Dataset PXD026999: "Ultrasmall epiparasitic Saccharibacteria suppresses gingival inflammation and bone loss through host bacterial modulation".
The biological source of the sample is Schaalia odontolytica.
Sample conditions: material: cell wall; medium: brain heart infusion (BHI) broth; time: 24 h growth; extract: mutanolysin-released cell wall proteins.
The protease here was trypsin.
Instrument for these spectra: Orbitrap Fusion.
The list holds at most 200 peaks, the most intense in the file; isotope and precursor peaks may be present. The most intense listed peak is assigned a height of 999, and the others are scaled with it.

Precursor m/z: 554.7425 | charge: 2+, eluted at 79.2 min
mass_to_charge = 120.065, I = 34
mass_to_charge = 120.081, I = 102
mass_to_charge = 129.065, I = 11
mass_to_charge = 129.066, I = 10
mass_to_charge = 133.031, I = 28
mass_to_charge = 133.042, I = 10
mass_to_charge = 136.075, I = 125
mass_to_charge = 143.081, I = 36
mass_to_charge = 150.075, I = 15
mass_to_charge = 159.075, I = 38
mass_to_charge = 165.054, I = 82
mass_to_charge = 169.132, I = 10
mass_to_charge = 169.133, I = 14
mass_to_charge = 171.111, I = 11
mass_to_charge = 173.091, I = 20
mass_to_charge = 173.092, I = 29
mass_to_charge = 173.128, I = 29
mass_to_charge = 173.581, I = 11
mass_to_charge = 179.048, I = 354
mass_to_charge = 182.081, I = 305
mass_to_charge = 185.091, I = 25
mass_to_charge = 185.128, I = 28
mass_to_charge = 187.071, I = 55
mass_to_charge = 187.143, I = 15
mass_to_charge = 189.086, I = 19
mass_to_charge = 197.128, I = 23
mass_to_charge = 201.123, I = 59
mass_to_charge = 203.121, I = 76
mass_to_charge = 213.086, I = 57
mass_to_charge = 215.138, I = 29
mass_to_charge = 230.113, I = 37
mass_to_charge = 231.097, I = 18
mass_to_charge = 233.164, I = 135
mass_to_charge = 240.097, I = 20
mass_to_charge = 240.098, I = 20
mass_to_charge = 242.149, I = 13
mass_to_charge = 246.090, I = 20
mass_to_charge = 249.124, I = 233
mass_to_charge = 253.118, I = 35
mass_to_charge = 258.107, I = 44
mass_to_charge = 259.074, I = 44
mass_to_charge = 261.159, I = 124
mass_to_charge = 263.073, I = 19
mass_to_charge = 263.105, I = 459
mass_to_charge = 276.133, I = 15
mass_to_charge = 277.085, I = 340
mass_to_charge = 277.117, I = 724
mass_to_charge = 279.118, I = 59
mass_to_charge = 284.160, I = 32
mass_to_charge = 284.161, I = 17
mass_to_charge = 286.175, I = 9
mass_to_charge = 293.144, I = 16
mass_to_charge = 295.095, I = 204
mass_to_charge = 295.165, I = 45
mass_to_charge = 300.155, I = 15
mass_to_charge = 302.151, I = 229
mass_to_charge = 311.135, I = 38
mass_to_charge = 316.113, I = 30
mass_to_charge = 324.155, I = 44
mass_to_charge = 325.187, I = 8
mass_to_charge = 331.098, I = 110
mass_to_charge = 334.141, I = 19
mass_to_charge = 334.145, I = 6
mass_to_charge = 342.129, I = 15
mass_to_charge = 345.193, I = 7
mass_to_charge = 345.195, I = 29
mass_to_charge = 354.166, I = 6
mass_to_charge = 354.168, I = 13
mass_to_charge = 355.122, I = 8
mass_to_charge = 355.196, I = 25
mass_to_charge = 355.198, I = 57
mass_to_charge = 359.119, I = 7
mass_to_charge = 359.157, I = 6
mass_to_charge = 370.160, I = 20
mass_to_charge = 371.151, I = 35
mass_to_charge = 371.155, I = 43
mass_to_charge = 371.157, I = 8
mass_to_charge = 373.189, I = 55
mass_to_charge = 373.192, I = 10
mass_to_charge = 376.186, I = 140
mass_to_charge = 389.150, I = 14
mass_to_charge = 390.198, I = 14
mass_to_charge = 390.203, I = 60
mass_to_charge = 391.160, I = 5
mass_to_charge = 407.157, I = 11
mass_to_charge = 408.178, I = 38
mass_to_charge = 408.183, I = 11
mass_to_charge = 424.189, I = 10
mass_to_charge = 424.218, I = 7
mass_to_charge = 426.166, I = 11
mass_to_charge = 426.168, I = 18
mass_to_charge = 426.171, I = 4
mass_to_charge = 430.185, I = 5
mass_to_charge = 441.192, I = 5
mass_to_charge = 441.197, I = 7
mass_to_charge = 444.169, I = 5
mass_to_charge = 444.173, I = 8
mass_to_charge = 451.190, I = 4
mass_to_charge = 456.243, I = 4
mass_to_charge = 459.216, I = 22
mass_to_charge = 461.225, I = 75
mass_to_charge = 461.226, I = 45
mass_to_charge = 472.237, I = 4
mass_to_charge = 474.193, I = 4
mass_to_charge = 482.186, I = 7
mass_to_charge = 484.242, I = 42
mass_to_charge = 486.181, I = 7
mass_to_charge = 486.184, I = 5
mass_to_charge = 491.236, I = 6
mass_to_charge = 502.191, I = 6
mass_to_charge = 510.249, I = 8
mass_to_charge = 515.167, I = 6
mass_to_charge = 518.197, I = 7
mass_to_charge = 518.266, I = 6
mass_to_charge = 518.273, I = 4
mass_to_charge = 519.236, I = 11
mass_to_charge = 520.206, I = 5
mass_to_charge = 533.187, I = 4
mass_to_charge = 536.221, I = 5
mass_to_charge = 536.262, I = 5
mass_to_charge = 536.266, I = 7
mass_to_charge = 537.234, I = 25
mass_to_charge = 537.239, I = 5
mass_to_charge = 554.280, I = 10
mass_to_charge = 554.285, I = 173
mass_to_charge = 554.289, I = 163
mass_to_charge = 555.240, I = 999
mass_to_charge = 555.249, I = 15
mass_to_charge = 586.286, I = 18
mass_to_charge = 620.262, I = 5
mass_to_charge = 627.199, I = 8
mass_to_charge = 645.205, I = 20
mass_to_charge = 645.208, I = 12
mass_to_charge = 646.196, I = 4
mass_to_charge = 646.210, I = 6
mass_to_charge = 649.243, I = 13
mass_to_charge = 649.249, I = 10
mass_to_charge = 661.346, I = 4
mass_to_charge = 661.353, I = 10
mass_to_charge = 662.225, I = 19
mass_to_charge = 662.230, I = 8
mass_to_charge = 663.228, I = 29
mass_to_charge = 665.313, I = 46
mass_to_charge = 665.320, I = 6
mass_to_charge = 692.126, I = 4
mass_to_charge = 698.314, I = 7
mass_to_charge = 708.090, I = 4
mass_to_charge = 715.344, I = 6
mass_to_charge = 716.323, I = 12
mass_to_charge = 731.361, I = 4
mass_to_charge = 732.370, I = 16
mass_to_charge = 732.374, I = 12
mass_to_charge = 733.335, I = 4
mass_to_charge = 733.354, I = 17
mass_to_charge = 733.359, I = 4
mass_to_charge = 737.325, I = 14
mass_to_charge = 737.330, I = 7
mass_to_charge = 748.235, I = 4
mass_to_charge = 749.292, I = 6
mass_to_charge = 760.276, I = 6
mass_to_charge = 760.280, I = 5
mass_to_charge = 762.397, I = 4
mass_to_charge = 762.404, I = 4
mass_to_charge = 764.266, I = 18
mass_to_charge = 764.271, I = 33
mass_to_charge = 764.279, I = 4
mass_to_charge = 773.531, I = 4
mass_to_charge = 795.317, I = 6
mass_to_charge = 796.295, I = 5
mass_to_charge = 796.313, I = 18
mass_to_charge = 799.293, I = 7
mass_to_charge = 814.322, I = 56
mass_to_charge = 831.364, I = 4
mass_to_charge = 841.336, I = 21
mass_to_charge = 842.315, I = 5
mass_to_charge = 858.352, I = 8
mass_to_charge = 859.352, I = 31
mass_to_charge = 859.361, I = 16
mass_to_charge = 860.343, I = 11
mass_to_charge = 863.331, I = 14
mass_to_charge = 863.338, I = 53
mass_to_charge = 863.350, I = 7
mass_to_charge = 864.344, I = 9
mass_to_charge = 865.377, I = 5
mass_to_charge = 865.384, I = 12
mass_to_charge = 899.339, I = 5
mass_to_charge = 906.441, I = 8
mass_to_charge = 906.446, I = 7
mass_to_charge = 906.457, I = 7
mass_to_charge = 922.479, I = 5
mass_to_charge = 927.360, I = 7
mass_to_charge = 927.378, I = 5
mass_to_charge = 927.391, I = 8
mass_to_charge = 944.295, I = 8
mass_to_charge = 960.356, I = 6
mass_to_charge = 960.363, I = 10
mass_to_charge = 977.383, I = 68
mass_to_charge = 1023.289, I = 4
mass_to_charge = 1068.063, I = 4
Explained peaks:
182.08  y1
295.17  y2
665.31  y6
187.07  b2
316.11  b3
444.17  b4
814.32  b8
426.17  b4-H2O
796.31  b8-H2O
159.08  a2
136.08  immonium Y
What it could be:
#1 DAEQPSGELY, 0.65
Neutral mass: 1107.470 Da